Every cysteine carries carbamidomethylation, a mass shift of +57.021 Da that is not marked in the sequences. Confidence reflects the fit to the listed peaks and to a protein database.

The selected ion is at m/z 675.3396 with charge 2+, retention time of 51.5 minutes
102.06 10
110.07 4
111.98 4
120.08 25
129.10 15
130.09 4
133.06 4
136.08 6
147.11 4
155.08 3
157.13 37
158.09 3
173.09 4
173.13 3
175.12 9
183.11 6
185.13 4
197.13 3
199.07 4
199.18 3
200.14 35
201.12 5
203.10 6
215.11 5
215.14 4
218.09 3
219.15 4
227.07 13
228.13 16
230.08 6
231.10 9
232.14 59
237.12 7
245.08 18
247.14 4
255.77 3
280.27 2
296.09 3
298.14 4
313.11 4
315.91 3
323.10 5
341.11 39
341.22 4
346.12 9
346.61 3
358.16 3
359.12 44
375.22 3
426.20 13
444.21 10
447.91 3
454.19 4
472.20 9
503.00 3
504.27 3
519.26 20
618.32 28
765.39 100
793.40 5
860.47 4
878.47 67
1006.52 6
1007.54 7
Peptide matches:
1. EDNLIFVATDGR	99%
Calculated mass: 1348.6623 Da
Precursor mass error: +1.7 ppm
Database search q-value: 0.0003
Stretches of unproven order: E1-D2, A8-D10
Fragment assignments:
102.06 10 a1+
110.07 4 unassigned
111.98 4 unassigned
120.08 25 imm. F
129.10 15 unassigned
130.09 4 unassigned
133.06 4 unassigned
136.08 6 unassigned
147.11 4 unassigned
155.08 3 AT-H2O internal
157.13 37 unassigned
158.09 3 y1-NH3+
173.09 4 AT internal
173.13 3 unassigned
175.12 9 y1+
183.11 6 unassigned
185.13 4 unassigned
197.13 3 unassigned
199.07 4 unassigned
199.18 3 unassigned
200.14 35 NL-CO internal
201.12 5 unassigned
203.10 6 unassigned
215.11 5 y2-NH3+
215.14 4 unassigned
218.09 3 unassigned
219.15 4 FV-CO internal
227.07 13 b2-H2O+
228.13 16 NL internal
230.08 6 DN internal
231.10 9 unassigned
232.14 59 y2+
237.12 7 unassigned
245.08 18 b2+
247.14 4 FV internal
255.77 3 unassigned
280.27 2 unassigned
296.09 3 unassigned
298.14 4 unassigned
313.11 4 unassigned
315.91 3 unassigned
323.10 5 unassigned
341.11 39 b3-H2O+
341.22 4 NLI internal
346.12 9 unassigned
346.61 3 unassigned
358.16 3 unassigned
359.12 44 b3+
375.22 3 unassigned
426.20 13 unassigned
444.21 10 a4+
447.91 3 unassigned
454.19 4 b4-H2O+
472.20 9 b4+
503.00 3 unassigned
504.27 3 unassigned
519.26 20 y5+
618.32 28 y6+
765.39 100 y7+
793.40 5 unassigned
860.47 4 y8-H2O+
878.47 67 y8+
1006.52 6 unassigned
1007.54 7 unassigned

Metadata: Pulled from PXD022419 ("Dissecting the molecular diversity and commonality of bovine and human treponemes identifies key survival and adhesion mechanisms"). Sample conditions: organism: Treponema pedis; material: cell pellet. Proteolysis: trypsin. Instrument for these spectra: Q Exactive.